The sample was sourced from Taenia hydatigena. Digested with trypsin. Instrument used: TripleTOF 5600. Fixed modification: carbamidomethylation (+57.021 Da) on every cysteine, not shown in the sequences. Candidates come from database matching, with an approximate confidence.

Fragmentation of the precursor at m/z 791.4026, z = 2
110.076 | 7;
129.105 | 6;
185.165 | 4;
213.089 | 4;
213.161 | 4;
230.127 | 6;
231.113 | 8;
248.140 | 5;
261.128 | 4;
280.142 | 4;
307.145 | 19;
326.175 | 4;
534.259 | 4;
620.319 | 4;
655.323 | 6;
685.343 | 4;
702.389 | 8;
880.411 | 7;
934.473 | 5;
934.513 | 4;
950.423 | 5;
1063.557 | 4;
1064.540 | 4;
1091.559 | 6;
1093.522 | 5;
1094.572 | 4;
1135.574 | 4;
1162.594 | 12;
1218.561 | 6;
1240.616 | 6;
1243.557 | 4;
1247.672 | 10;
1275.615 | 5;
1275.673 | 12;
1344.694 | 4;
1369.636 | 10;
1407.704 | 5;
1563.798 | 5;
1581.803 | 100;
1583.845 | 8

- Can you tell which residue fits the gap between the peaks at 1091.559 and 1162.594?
  Gap 71.035: alanine (A), residue mass 71.037.

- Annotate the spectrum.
  307.145 = y2+ +CK, 620.319 = y5+ +EAL, 880.411 = y7+ +PY, 1240.616 = y10+ +FGR, 1369.636 = y11+ +E, 685.343 = y11++, 213.161 = b2+ +VL, 702.389 = b6+, 1091.559 = b9+ +PYE, 1162.594 = b10+ +A, 1275.673 = b11+ +L, 129.105 = y1-H2O+, 185.165 = a2+, 1063.557 = a9+

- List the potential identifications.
  VLEFGRPYEALCK (confident, 99%)

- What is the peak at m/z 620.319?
  m/z 620.319 is identified as y5+, representing the last 5 residues (EALCK), charge 1+.

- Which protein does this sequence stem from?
  Basement membrane-specific heparan sulfate proteoglycan core protein (TcWFU_009199, A0ABR4QEM1, Taenia crassiceps), residues 239 to 251; number of other genes with the same peptide: 1.

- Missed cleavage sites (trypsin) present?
  None.

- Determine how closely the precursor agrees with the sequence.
  m/z (calc) = 791.4083; error = -7.2 ppm.